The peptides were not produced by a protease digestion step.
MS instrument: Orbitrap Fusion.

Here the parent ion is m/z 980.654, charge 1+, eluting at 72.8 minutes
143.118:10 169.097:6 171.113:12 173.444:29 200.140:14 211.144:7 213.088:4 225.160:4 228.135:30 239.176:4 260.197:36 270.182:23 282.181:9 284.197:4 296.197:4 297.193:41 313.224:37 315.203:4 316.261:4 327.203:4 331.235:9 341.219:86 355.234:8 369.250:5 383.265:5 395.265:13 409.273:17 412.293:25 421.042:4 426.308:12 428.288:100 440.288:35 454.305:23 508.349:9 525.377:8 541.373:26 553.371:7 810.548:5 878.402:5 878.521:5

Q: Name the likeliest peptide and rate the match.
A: AVGLVLPAKL - 0.99

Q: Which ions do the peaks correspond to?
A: 143.118 a2; 169.097 int PA; 171.113 b2; 200.140 a3; 211.144 int LP; 228.135 b3; 260.197 y2; 270.182 int VGL; 282.181 int LPA; 297.193 int PAK; 313.224 y3-H2O; 331.235 y3; 341.219 b4; 369.250 int VGLV; 383.265 int GLVL; 412.293 a5; 428.288 y4; 440.288 b5; 525.377 a6; 541.373 y5; 553.371 b6; 810.548 y8

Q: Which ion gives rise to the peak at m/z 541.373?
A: Ion y5 is the peak at m/z 541.373: the last 5 residues (LPAKL), charge 1+.

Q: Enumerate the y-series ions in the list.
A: y2, y3, y4, y5 and y8.

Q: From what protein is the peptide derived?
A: Short-chain dehydrogenase/reductase 3 (DHRS3, O75911), residues 24 to 33.